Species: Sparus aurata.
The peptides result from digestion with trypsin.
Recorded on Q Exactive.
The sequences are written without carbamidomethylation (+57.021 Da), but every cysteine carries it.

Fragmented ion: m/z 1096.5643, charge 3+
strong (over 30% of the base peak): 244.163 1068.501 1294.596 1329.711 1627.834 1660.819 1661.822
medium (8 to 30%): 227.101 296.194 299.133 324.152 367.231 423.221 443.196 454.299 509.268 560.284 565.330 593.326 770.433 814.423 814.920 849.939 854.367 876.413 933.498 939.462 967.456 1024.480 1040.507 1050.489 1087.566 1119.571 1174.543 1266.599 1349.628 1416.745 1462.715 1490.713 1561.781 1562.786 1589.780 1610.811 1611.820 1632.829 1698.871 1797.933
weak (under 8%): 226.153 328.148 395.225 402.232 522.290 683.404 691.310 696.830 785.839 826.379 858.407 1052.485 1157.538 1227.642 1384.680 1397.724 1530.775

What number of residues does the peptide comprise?
The peptide is 29 residues long.

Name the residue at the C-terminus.
Lysine, written K.

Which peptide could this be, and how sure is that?
GRNDTFYLTPEPVVAPNSPIWYSTQPIPK, 0.99

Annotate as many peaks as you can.
226.15 (y2-H2O); 227.10 (int. PE); 244.16 (y2); 296.19 (int. PVV); 299.13 (int. PNS); 324.15 (int. PEP); 328.15 (int. TPE); 367.23 (int. PVVA); 423.22 (int. PEPV); 443.20 (b4); 454.30 (y4); 509.27 (int. PNSPI); 522.29 (int. PEPVV); 560.28 (int. PIWY); 565.33 (y5-NH3); 593.33 (int. PEPVVA); 683.40 (y6); 691.31 (b6); 770.43 (y7); 814.42 (y14++); 814.92 (y14++ isotope); 826.38 (a7); 849.94 (y15++); 854.37 (b7); 933.50 (y8); 939.46 (a8); 967.46 (b8); 1040.51 (a9); 1050.49 (b9-H2O); 1068.50 (b9); 1119.57 (y9); 1266.60 (a11); 1294.60 (b11); 1329.71 (y11); 1416.75 (y12); 1462.72 (a13); 1490.71 (b13); 1530.78 (y13); 1561.78 (a14); 1562.79 (a14 isotope); 1589.78 (b14); 1610.81 (y14-NH3); 1611.82 (y14-NH3 isotope); 1627.83 (y14); 1632.83 (a15); 1660.82 (b15); 1661.82 (b15 isotope); 1698.87 (y15); 1797.93 (y16)

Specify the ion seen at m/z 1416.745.
m/z 1416.745 is assigned as y12, that is, the last 12 residues (SPIWYSTQPIPK), charge 1+.